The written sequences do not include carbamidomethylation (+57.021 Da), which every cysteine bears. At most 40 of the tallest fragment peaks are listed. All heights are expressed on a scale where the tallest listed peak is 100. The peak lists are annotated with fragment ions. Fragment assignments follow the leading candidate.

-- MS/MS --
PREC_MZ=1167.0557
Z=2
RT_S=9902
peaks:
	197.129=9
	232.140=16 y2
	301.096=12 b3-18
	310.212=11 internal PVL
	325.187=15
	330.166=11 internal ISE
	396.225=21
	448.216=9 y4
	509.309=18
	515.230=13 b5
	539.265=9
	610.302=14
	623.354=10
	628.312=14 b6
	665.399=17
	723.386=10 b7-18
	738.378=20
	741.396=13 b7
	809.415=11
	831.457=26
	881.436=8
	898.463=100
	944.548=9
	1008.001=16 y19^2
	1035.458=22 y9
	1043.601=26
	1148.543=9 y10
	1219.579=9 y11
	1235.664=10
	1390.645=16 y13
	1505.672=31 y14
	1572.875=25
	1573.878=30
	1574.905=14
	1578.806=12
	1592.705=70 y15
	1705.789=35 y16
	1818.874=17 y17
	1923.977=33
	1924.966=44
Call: ASCPVLLSN(+0.98)GNAISEEELTDGR, probability 98%
Formula: C95H157N27O39S | Calculated mass: 2332.0853 Da | Error: +5.0 ppm | Residues the ladder does not order: A1-C3, P4-V5, G10-N11, S14-L18, T19-D20, G21-R22

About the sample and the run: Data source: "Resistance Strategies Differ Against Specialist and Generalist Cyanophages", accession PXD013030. Sample details: organism: Synechococcus; treatment: cyanophage infection. Digestion enzyme: trypsin. Fragment spectra were generated by HCD and measured on Q Exactive.